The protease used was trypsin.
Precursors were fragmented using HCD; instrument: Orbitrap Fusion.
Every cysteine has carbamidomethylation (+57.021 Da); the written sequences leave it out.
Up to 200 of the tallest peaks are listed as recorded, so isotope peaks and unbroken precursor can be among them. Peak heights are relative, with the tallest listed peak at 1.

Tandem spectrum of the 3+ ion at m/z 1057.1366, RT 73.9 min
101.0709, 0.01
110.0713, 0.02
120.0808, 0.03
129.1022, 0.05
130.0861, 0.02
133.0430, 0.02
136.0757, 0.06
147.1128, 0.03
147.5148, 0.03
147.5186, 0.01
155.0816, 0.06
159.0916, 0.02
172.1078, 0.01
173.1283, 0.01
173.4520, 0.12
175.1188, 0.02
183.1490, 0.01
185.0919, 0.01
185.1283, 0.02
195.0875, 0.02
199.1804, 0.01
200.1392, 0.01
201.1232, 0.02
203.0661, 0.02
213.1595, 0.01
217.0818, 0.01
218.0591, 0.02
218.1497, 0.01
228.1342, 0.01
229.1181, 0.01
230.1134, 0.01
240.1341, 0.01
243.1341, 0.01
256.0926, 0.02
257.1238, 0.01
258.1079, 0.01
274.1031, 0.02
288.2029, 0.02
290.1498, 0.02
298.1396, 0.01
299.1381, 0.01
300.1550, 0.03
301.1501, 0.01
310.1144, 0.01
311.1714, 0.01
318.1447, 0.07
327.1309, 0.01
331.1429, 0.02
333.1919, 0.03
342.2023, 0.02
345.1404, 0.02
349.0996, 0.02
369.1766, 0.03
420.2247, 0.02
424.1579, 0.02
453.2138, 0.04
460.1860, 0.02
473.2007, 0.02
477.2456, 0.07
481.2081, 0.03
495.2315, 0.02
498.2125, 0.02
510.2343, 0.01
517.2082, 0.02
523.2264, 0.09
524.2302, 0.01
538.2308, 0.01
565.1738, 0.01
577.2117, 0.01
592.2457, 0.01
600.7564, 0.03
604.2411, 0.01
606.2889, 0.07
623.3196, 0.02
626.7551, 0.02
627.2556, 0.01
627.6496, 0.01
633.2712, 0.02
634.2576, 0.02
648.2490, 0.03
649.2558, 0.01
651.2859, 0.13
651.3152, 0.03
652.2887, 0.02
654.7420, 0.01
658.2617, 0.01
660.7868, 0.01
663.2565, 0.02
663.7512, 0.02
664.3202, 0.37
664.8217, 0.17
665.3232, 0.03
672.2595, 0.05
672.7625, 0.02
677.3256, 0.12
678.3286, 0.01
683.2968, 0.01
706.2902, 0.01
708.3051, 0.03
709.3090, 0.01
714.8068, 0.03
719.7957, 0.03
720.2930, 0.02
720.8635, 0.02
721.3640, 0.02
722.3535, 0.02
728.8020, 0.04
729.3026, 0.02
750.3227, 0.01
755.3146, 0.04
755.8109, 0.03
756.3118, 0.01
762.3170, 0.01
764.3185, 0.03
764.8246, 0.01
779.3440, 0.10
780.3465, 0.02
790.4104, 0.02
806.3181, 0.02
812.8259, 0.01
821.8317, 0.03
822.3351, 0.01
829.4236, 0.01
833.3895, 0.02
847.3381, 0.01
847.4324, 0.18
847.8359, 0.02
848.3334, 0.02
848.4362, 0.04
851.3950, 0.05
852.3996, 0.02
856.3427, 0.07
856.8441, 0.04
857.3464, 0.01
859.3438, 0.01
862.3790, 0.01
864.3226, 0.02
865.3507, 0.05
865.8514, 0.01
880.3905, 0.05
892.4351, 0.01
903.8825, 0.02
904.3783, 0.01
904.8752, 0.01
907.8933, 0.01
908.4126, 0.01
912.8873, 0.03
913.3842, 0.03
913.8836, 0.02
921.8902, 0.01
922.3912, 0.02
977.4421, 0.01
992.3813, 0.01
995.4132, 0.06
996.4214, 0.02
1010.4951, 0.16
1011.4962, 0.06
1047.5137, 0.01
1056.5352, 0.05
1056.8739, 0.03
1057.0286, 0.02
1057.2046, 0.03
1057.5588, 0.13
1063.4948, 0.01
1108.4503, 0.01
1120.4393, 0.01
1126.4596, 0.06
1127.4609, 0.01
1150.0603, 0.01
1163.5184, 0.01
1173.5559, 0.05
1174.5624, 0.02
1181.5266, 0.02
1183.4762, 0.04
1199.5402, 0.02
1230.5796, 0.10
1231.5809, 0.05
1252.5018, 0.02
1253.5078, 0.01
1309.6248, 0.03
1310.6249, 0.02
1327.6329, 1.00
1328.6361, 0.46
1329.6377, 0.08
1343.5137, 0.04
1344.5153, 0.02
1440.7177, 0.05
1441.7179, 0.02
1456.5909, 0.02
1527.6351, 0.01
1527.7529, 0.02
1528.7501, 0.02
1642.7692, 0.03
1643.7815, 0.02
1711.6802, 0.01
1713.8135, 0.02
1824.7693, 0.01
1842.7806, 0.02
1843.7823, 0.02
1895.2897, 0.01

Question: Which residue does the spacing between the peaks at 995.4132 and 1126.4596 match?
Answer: Measured gap 131.0464 versus residue mass 131.0405: a match to methionine (M).

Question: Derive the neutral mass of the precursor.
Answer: It is 3168.388 Da, since (m/z − 1.00728) × 3 gives that value.

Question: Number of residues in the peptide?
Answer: It contains 30 residues.

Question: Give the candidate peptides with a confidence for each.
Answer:
* GHDNVQGATDMGCLADSLPGYYGLAEGSWK, probability 0.99

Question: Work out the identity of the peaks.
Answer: {"101.07": "imm(Q)", "110.07": "imm(H)", "129.10": "y1-H2O", "130.09": "y1-NH3", "133.04": "imm(C(cam))", "136.08": "imm(Y)", "147.11": "y1", "155.08": "internal PG", "159.09": "imm(W)", "173.13": "internal SL-CO", "185.13": "internal LA", "195.09": "b2", "200.14": "internal VQ-CO", "201.12": "internal SL", "203.07": "internal DS", "217.08": "internal TD", "218.06": "internal GC", "228.13": "internal VQ", "230.11": "internal GAT", "256.09": "internal ADS-H2O", "257.12": "internal QGA", "258.11": "internal AEG", "274.10": "internal ADS", "300.16": "internal LAD", "310.11": "b3", "318.14": "internal PGY", "331.14": "internal GCL", "333.19": "y2", "345.14": "internal GATD", "349.10": "internal MGC", "420.22": "y3", "424.16": "b4", "460.19": "internal CLAD", "477.25": "y4", "481.21": "internal PGYY", "495.23": "a5", "498.21": "b10²⁺", "523.23": "b5", "524.23": "b5 iso1", "538.23": "internal PGYYG", "592.25": "b12²⁺", "606.29": "y5", "633.27": "b6-H2O", "634.26": "b6-NH3", "651.29": "b6", "651.32": "internal PGYYGL", "652.29": "b6 iso1", "663.26": "b13-H2O²⁺", "663.75": "b13-NH3²⁺", "664.32": "y12²⁺", "664.82": "y12²⁺ iso1", "665.32": "y12²⁺ iso2", "672.26": "b13²⁺", "672.76": "b13²⁺ iso1", "677.33": "y6", "678.33": "y6 iso1", "708.31": "b7", "709.31": "b7 iso1", "719.80": "b14-H2O²⁺", "720.29": "b14-H2O²⁺ iso1", "720.86": "y13²⁺", "721.36": "y13²⁺ iso1", "728.80": "b14²⁺", "729.30": "b14²⁺ iso1", "755.31": "b15-H2O²⁺", "755.81": "b15-H2O²⁺ iso1", "756.31": "b15-H2O²⁺ iso2", "762.32": "b8-NH3", "764.32": "b15²⁺", "764.82": "b15²⁺ iso1", "779.34": "b8", "780.35": "b8 iso1", "790.41": "y7", "812.83": "b16-H2O²⁺", "821.83": "b16²⁺", "822.34": "b16²⁺ iso1", "829.42": "y8-H2O", "847.43": "y8", "848.44": "y8 iso1", "852.40": "a9", "856.34": "b17-H2O²⁺", "856.84": "b17-H2O²⁺ iso1", "857.35": "b17-H2O²⁺ iso2", "862.38": "b9-H2O", "865.35": "b17²⁺", "865.85": "b17²⁺ iso1", "880.39": "b9", "912.89": "b18-H2O²⁺", "913.38": "b18-H2O²⁺ iso1", "913.88": "b18-H2O²⁺ iso2", "921.89": "b18²⁺", "922.39": "b18²⁺ iso1", "995.41": "b10", "996.42": "b10 iso1", "1010.50": "y9", "1011.50": "y9 iso1", "1108.45": "b11-H2O", "1126.46": "b11", "1127.46": "b11 iso1", "1173.56": "y10", "1174.56": "y10 iso1", "1183.48": "b12", "1230.58": "y11", "1231.58": "y11 iso1", "1309.62": "y12-H2O", "1310.62": "y12-H2O iso1", "1327.63": "y12", "1328.64": "y12 iso1", "1329.64": "y12 iso2", "1343.51": "b13", "1344.52": "b13 iso1", "1440.72": "y13", "1441.72": "y13 iso1", "1456.59": "b14", "1527.64": "b15", "1527.75": "y14", "1528.75": "y14 iso1", "1642.77": "y15", "1643.78": "y15 iso1", "1711.68": "b17-H2O", "1713.81": "y16", "1824.77": "b18-H2O", "1842.78": "b18", "1843.78": "b18 iso1"}

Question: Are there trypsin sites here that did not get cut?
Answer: No.

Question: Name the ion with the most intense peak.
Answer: m/z 1327.6329 corresponds to y12, i.e. the last 12 residues (PGYYGLAEGSWK), charge 1+.

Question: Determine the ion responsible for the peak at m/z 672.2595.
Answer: At m/z 672.2595 the ion is b13²⁺, which denotes the first 13 residues (GHDNVQGATDMGC), charge 2+.

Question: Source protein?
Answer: Formate dehydrogenase, subunit alpha FdhA (fdhA2, A0AA86E0M0, Sulfurospirillum multivorans), residues 382 to 411.